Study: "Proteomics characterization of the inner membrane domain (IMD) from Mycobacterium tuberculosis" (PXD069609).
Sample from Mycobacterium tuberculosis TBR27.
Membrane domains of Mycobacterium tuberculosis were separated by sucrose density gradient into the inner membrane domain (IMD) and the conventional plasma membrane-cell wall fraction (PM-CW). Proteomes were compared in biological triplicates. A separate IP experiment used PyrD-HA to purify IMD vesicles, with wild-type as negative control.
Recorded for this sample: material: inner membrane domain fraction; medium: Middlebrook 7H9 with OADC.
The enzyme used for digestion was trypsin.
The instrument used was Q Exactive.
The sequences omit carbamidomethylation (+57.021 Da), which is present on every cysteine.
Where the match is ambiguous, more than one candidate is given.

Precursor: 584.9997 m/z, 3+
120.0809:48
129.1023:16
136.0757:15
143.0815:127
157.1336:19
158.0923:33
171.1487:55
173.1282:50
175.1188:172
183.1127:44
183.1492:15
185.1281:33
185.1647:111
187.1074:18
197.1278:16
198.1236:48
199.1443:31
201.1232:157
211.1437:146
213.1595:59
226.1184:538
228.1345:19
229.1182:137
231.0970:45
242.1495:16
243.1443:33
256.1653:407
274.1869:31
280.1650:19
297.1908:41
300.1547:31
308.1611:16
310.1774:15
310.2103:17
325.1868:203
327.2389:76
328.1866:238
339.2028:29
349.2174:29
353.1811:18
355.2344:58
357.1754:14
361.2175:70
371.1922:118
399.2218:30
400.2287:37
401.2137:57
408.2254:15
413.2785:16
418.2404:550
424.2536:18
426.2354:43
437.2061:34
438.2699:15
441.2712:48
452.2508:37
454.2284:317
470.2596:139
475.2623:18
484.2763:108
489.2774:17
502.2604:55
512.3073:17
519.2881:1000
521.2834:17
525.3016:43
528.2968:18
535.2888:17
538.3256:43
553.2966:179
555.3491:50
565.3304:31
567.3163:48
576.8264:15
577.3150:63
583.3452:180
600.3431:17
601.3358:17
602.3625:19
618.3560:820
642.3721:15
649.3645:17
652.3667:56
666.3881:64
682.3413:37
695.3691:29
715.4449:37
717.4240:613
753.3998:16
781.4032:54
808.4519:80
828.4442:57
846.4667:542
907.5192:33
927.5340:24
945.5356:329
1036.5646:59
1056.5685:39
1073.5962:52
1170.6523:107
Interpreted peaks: y1 +R = 175.1188, y2 +V = 274.1869, y3 +S = 361.2175, y4 +G = 418.2404, y5 +T = 519.2881, y6 +V = 618.3560, y7 +V = 717.4240, y8 +E = 846.4667, y9 +V = 945.5356, y10 +Q = 1073.5962, y11 +P = 1170.6523, y12^2 +L = 642.3721, b2 +AA = 143.0815, b3 +L = 256.1653, b4 +V = 355.2344, b5 +D = 470.2596, b6 +L = 583.3452, b8 +PQ = 808.4519, b9 +V = 907.5192, b10 +E = 1036.5646, y1-NH3 = 158.0923, y4-H2O = 400.2287, y4-NH3 = 401.2137, y5-NH3 = 502.2604, y6-H2O = 600.3431, y6-NH3 = 601.3358, y10-NH3 = 1056.5685, y10-H2O^2 = 528.2968, y11-H2O^2 = 576.8264, y11-NH3^2 = 577.3150, b5-H2O = 452.2508, b6-H2O = 565.3304, a4 = 327.2389, a6 = 555.3491, int(AL-CO) = 157.1336, int(VV-CO) = 171.1487, int(VT-CO) = 173.1282, int(VT-H2O) = 183.1127, int(LP-CO) = 183.1492, int(AL) = 185.1281, int(LV-CO) = 185.1647, int(SV) = 187.1074, int(PQ-CO) = 198.1236, int(VV) = 199.1443, int(VT) = 201.1232, int(LP) = 211.1437, int(LV) = 213.1595, int(PQ) = 226.1184, int(QV) = 228.1345, int(DL) = 229.1182, int(PQV) = 325.1868, int(LVD) = 328.1866, int(LPQ) = 339.2028, int(QVE) = 357.1754, int(ALVD) = 399.2218, int(LPQV) = 438.2699, int(LVDL) = 441.2712, int(DLPQ) = 454.2284, int(PQVEV) = 553.2966, int(PQVEVV) = 652.3667
Best hit: AALVDLPQVEVVTGSVR, 99%
Modified residues: none | Formula: C77H133N21O25 | Explained intensity: 87% | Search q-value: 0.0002 | Residues the ladder does not order: none